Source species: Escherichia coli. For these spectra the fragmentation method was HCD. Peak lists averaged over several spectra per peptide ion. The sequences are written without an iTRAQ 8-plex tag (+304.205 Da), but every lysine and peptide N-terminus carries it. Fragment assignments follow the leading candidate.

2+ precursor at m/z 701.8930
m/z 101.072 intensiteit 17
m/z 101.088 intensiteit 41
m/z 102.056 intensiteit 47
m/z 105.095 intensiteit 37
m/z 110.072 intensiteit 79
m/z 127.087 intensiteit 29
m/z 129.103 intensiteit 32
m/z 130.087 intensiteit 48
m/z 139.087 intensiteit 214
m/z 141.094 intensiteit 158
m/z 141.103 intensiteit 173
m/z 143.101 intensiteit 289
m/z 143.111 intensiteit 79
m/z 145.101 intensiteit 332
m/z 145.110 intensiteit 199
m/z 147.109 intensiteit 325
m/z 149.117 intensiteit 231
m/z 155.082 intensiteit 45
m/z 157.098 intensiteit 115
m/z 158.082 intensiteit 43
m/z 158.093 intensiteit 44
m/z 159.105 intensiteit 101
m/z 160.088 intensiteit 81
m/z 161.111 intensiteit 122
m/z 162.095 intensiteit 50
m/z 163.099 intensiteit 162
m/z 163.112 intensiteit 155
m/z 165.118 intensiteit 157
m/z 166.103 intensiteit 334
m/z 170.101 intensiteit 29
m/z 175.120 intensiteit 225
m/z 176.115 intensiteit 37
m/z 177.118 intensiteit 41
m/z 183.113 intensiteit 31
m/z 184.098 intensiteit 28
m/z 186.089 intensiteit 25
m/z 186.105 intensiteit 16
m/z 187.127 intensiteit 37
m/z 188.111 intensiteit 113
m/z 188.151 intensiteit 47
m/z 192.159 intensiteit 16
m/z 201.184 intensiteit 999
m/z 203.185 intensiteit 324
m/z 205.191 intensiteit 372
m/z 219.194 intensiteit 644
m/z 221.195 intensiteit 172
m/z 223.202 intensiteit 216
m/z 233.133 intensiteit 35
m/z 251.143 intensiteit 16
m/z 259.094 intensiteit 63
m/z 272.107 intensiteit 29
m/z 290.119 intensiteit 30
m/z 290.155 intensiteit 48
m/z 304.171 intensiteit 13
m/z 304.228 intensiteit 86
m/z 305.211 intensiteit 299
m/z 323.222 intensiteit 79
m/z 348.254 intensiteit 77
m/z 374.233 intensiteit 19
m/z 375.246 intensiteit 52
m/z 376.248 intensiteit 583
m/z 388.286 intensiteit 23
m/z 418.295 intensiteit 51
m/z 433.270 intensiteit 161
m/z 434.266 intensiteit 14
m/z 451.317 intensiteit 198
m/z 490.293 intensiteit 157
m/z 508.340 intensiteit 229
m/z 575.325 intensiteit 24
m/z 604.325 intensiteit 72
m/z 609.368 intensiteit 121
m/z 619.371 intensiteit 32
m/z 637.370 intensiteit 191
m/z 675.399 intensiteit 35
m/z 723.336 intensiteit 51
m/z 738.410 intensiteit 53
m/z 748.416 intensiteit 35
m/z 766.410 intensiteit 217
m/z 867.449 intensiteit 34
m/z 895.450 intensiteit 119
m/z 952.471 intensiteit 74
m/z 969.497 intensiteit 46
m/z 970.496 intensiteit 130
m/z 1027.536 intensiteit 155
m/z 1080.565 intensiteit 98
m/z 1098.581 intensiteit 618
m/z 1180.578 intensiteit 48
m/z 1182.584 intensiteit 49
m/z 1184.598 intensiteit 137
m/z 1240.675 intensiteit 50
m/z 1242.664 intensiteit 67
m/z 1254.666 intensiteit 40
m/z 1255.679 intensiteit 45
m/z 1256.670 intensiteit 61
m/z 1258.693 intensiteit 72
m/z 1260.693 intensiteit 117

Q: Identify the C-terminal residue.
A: K, lysine.

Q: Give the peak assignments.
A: 102.056 imm E, 305.211 tag ion, 348.254 a1, 376.248 b1, 433.270 b2, 434.266 b2 13C, 451.317 y1, 490.293 b3, 508.340 y2, 609.368 a4, 619.371 y3-H2O, 637.370 b4, 738.410 a5, 748.416 y4-H2O, 766.410 b5, 867.449 a6, 895.450 b6, 952.471 b7, 970.496 y6, 1027.536 y7

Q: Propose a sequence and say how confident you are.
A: AGGFEEGK
Chance of being right: 0.99
Other contenders: none

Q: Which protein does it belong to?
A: Glutamine--tRNA ligase (glnS, P00962), residues 163 to 170.

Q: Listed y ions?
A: y1, y2, y6 and y7.

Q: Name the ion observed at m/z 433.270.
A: The ion observed at m/z 433.270 is b2. It represents the first 2 residues (AG), charge 1+.